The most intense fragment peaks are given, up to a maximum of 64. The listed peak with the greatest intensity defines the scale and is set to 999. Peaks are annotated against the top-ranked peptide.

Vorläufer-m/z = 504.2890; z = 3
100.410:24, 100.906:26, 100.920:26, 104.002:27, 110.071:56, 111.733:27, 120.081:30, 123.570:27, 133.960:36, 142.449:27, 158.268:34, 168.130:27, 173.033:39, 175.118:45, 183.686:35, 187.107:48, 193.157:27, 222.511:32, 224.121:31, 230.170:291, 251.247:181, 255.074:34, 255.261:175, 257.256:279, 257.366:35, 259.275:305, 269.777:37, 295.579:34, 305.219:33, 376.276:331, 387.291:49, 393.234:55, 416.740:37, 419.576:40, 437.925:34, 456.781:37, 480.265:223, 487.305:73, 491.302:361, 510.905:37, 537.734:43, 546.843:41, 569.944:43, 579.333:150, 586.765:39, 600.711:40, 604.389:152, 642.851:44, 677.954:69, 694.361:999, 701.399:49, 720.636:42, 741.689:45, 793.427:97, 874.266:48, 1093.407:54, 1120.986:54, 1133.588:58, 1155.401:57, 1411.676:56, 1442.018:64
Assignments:
187.107,int(SV)
230.170,whole tag
376.276,y1+
393.234,b1+
480.265,b2+
491.302,y2+
579.333,b3+
604.389,y3+
694.361,b4+
701.399,y4-NH3+
793.427,b5+
ID: [+229.1629]-YSVDVNLDK[+229.1629] - almost certain
Molecular formula: C62[13C]8H113N13[15N]2O21
Mass error: +0.5 ppm
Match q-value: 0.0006
Protein match: 60S ribosomal protein L27 (MGAL_10B017705, A0A8B6CM15)
Residues whose order the peaks leave open: none

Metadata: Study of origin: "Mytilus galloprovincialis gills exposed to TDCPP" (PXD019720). The sample material stems from Mytilus galloprovincialis. The sample: run type: fraction series; material: gills; mixed conditions: control, solvent control (acetone) and TDCPP 10 µg/L at 7 and 28 days; extract: high pH reversed-phase peptide fraction; fraction: fraction 4. The peptides come from proteins digested with trypsin. Instrument = LTQ Orbitrap Elite.